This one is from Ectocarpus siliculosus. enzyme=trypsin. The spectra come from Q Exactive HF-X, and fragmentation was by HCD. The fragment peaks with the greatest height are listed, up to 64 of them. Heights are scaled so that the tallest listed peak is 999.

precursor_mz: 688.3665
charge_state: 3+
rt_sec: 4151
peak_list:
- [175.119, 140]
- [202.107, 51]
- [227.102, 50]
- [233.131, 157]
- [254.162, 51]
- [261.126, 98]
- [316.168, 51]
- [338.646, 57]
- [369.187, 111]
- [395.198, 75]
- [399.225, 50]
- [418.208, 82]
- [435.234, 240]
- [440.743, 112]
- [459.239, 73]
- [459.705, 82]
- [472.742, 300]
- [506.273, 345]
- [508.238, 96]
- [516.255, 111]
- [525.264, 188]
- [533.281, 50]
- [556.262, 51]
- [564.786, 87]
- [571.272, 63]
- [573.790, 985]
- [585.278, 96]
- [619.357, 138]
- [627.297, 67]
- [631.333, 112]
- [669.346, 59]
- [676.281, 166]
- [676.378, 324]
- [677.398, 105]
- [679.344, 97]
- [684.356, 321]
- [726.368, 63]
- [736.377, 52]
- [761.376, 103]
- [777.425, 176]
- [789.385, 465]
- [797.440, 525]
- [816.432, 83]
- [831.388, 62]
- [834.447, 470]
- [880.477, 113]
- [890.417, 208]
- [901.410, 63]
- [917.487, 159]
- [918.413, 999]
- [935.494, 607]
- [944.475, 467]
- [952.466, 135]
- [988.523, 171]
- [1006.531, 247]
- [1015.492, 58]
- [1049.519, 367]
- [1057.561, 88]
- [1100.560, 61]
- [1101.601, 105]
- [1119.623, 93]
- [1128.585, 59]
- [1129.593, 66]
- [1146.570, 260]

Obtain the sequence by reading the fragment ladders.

Taking the precursor at m/z 688.3665 with its charge of 3+, we get a neutral mass of 2062.078 Da.

The y-ion series, read from the C-terminus, with a start of 19.018 (water plus a proton):
y1 175.119: +156.101 = R
y3 435.234: +260.115 = a mass that would fit L/I + M(+15.99), or P + Y
y4 506.273: +71.039 = A
y5 619.357: +113.084 = L/I
y6 676.378: +57.021 = G
y7 777.425: +101.047 = T
y8 834.447: +57.022 = G
y9 935.494: +101.047 = T
y10 1006.531: +71.037 = A
y11 1119.623: +113.092 = L/I
What remains between the final y ion and the whole peptide (MH+)? 943.46 = a gap of unknown composition

b ladder, read from the N-terminal end, beginning with a proton (1.007):
b ion 571.272: +570.265 = a gap of unknown composition
b ion 684.356: +113.084 = L/I
b ion 797.440: +113.084 = L/I
b ion 944.475: +147.035 = M(+15.99)
b ion 1057.561: +113.086 = L/I

These steps get as far as <gap 570.265>LLM(+15.99)LATGTGLA<gap 260.115>R, leaving the gaps open. Read L as L or I.

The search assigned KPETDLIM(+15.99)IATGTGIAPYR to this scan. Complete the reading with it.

KPETD weighs 570.265, for the gap of 570.265.
PY weighs 260.116, for the gap of 260.115.
Peptide mass: 2062.077 Da (calculated).

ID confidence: almost certain
Peak assignments: {"y1": 175.119, "int PE": 227.102, "int IM(+15.99)-CO": 233.131, "int IM(+15.99)": 261.126, "b7++": 399.225, "y3-NH3": 418.208, "y3": 435.234, "b8++": 472.742, "y4": 506.273, "int PETDL": 556.262, "b5": 571.272, "y5": 619.357, "int PETDLI": 669.346, "y6": 676.378, "b6": 684.356, "y7": 777.425, "b7": 797.440, "y8-H2O": 816.432, "y8": 834.447, "b8-CH4SO": 880.477, "y9-H2O": 917.487, "y9": 935.494, "b8": 944.475, "y10-H2O": 988.523, "y10": 1006.531, "b9": 1057.561, "y11-H2O": 1101.601, "y11": 1119.623}